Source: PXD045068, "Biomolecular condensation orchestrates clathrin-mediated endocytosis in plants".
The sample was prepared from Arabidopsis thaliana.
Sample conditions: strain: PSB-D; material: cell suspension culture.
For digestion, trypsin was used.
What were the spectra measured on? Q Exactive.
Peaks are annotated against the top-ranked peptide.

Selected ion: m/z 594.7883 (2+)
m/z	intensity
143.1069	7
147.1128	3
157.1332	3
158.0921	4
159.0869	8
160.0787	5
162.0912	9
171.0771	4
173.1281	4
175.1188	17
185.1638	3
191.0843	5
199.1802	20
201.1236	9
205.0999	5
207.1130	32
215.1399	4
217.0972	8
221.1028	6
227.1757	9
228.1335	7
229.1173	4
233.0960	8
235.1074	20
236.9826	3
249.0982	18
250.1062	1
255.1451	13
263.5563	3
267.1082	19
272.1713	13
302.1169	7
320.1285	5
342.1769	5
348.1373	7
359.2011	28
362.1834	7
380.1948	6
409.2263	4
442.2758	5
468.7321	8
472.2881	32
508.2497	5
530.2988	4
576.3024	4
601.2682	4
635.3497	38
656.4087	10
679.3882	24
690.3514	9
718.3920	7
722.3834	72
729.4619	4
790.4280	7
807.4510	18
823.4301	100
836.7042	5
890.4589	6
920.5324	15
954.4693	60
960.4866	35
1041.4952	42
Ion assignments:
ion	m/z
y(1)	175.1188
y(2)	272.1713
y(3)	359.2011
y(4)	472.2881
y(5)	635.3497
y(6)	722.3834
y(7)	823.4301
y(8)	954.4693
y(9)	1041.4952
b(2)	235.1074
y(1)-NH3	158.0921
y(2)-NH3	255.1451
y(3)-NH3	342.1769
y(8)-H2O++	468.7321
b(2)-H2O	217.0972
b(3)-H2O	348.1373
a(2)	207.1130
int. IS-CO	173.1281
int. IS	201.1236
int. MT-CO	205.0999
int. MT	233.0960
int. SMT-H2O	302.1169
int. SMT	320.1285
Putative peptide: FSMTSYISPR
Match confidence: near certain
Mods: none
Elemental formula: C53H81N13O16S
Precursor mass error: -2.1 ppm
Cleavages seen: 9 of 9
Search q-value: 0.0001
Observed mass: 1187.562 Da